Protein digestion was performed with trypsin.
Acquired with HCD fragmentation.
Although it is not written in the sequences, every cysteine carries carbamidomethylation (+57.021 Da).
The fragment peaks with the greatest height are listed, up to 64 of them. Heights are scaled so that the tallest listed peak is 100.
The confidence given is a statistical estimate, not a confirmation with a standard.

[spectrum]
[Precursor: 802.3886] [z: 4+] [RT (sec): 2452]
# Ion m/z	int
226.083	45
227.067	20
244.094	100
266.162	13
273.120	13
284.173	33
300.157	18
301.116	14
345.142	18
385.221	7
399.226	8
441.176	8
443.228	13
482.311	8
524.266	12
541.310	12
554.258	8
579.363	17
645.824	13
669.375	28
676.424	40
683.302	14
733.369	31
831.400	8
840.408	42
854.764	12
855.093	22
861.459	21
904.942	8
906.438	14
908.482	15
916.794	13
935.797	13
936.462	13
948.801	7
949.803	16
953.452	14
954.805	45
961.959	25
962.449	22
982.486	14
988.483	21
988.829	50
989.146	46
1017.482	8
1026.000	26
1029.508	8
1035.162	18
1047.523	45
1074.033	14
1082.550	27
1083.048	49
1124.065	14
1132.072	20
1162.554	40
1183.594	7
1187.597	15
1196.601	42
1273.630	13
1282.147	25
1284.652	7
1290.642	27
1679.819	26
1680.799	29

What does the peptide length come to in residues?
Its length is 29 residues.

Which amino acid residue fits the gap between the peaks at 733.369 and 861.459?
Gap: 128.090 | Match: lysine (K) | Residue mass: 128.095

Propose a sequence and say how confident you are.
NETGGGEGIEVLKNEPYEKDGEKGQYTHK, almost certain, 99%

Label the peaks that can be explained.
284.17 y2 | 385.22 y3 | 733.37 y6 | 861.46 y7 | 1047.52 y9 | 524.27 y9++ | 1162.55 y10 | 1290.64 y11 | 645.82 y11++ | 1679.82 y14 | 840.41 y14++ | 904.94 y15++ | 961.96 y16++ | 1026.00 y17++ | 1082.55 y18++ | 1132.07 y19++ | 1196.60 y20++ | 854.76 y22+++ | 916.79 y24+++ | 935.80 y25+++ | 954.81 y26+++ | 988.48 y27+++ | 244.09 b2 | 345.14 b3 | 1284.65 b13 | 266.16 y2-H2O | 1029.51 y9-H2O | 1273.63 y11-NH3 | 831.40 y14-H2O++ | 953.45 y16-NH3++ | 1017.48 y17-NH3++ | 1074.03 y18-NH3++ | 1187.60 y20-H2O++ | 226.08 b2-H2O | 227.07 b2-NH3 | 441.18 b5-H2O | 273.12 internal-TGGG | 300.16 internal-EGI | 301.12 internal-GGGE | 399.23 internal-GIEV | 443.23 internal-EKGQ | 855.09 y22+++ isotope | 1083.05 y18++ isotope

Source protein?
Phosphatidylinositol transfer protein beta isoform (PITPNB, P48739), residues 32 to 60.

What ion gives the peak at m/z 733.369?
m/z 733.369 is labelled y6, which refers to the last 6 residues (GQYTHK), charge 1+.

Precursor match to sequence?
The calculated m/z comes out at 802.3864, for an error of +2.8 ppm.